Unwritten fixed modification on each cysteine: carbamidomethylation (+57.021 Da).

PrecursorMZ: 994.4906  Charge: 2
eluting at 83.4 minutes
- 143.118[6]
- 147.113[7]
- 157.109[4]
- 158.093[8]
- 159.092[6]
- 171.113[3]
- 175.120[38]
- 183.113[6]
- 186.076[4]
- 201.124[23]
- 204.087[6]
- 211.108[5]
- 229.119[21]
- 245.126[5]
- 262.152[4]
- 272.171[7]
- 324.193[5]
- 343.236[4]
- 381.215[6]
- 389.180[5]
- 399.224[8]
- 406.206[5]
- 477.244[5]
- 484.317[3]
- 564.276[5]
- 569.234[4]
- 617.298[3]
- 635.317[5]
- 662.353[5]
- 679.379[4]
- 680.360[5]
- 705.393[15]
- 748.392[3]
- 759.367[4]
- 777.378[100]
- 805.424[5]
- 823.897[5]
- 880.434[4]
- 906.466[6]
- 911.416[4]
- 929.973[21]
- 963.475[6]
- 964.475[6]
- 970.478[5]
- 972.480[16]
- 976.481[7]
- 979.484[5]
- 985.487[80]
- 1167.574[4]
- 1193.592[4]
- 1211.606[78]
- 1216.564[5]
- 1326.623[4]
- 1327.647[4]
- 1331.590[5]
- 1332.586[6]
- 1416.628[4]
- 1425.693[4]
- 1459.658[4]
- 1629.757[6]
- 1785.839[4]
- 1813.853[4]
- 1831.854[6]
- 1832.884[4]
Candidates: unknown

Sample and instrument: The study covers Candidatus Kuenenia stuttgartensis and Candidatus Brocadia sapporoensis. Sample conditions: material: enrichment culture biomass. Cleavage enzyme: trypsin. Mass spectrometer: Q Exactive. Fragmentation method: HCD.